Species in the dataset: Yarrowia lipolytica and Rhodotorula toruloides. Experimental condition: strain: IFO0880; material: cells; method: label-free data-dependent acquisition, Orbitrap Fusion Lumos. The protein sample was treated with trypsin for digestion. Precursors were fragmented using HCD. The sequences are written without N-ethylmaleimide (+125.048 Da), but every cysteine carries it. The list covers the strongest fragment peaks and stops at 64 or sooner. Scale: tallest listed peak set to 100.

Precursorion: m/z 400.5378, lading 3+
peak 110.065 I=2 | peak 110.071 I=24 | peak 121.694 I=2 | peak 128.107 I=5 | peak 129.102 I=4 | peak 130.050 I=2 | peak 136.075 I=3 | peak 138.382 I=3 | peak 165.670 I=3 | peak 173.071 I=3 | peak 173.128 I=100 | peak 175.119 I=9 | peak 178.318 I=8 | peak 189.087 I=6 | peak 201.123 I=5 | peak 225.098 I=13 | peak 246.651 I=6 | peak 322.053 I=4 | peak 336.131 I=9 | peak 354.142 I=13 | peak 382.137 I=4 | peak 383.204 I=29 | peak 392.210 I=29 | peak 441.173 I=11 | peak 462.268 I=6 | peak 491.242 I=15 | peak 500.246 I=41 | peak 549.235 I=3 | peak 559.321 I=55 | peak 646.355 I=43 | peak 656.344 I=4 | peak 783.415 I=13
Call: SISEHSPSTVR [99%]
Mass error: -2.2 ppm
Cleavages seen: 6 of 10
Peak assignments:
mz,ion
173.128,a2
559.321,y5
646.355,y6
500.246,y9++
392.210,y7++
383.204,y7-H2O++
110.071,Imm-H
491.242,y9-H2O++
354.142,SEH internal
225.098,HS internal
783.415,y7
441.173,SEHS internal
336.131,SEH-H2O internal
175.119,y1
462.268,y4
189.087,ST internal
201.123,b2